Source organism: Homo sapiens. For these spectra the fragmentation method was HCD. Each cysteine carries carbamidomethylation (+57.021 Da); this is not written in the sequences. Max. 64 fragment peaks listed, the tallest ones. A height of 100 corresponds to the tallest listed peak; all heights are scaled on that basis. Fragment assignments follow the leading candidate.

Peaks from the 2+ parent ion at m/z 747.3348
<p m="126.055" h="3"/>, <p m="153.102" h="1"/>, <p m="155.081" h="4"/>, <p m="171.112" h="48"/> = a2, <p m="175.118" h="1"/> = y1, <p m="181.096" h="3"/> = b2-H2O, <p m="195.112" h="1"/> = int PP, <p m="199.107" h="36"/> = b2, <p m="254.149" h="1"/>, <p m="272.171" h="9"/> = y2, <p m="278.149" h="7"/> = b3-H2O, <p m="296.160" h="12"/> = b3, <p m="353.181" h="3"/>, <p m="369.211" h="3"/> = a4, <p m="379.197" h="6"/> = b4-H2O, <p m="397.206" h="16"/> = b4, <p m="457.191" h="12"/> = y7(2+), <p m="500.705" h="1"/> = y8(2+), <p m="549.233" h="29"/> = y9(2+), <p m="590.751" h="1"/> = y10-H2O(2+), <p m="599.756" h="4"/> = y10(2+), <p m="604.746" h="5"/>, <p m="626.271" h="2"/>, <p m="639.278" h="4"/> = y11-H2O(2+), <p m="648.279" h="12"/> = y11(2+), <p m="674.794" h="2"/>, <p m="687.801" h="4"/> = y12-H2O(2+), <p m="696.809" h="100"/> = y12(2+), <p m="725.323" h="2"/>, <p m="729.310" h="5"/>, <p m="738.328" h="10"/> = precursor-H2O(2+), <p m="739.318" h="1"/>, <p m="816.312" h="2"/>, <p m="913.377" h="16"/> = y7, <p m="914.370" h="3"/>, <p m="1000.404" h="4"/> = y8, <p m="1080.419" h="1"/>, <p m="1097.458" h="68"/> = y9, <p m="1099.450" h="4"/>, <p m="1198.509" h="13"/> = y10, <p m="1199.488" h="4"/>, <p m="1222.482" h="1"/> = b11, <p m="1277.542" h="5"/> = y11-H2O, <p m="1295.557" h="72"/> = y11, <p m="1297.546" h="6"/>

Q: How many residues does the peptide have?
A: Residue count: 13.

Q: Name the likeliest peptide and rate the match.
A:
1. TPPTPSPSCCHPR (prob. 0.99)

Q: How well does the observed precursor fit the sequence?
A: Calc. m/z 747.3348, error 0.0 ppm.

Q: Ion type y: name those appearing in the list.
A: y1, y2, y7, y8, y9, y10, y11 and y12.